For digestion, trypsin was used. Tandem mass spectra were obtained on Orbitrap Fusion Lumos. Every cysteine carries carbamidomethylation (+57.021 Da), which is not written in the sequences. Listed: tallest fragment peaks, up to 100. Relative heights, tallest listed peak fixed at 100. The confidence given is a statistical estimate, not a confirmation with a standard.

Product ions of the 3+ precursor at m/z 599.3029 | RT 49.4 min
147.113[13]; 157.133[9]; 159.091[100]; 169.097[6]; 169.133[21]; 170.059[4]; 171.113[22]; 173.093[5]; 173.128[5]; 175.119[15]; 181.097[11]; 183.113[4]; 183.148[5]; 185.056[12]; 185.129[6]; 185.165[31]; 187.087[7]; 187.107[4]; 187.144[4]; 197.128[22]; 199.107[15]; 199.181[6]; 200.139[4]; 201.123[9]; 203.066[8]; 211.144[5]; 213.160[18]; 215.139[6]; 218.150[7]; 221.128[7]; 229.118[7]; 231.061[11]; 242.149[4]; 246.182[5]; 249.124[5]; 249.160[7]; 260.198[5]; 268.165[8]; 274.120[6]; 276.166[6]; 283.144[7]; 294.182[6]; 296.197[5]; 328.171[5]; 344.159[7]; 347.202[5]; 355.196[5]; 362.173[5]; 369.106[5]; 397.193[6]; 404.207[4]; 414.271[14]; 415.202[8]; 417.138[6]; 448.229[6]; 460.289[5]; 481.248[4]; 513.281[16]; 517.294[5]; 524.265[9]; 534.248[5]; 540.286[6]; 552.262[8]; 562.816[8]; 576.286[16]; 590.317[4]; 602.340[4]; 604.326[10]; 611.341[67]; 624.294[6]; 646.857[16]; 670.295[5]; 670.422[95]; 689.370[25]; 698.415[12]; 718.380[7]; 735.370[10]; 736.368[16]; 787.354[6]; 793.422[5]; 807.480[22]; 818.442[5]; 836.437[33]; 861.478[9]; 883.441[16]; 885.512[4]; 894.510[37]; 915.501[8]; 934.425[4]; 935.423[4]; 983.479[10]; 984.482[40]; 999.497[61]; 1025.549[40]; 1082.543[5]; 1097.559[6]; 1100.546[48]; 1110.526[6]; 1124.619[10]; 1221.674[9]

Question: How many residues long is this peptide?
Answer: Length: 16 residues.

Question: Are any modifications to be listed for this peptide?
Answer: No modification to report.

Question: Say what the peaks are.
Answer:
y1	175.119
y2	276.166
y3	347.202
y4	460.289
y6	670.422
y7	807.480
y8	894.510
y9	1025.549
y9++	513.281
y10	1124.619
y10++	562.816
y11	1221.674
y11++	611.341
y12++	646.857
b2	231.061
b3	417.138
y11-H2O++	602.340
a2	203.066
int(APV)	268.165
int(PVM)	328.171
int(SAPV)	355.196
int(PVMS)	415.202
int(PVMSH)	552.262
Imm-W	159.091

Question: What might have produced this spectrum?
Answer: DDWSAPVMSHPLLATR
Probability: 90%

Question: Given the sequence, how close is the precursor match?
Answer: Calculated m/z: 599.2980; error: +8.1 ppm.

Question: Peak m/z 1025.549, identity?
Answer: Ion: y9. m/z: 1025.549. Corresponds to the last 9 residues (MSHPLLATR), charge 1+.

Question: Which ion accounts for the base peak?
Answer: The ion Imm-W accounts for m/z 159.091: the immonium ion of tryptophan.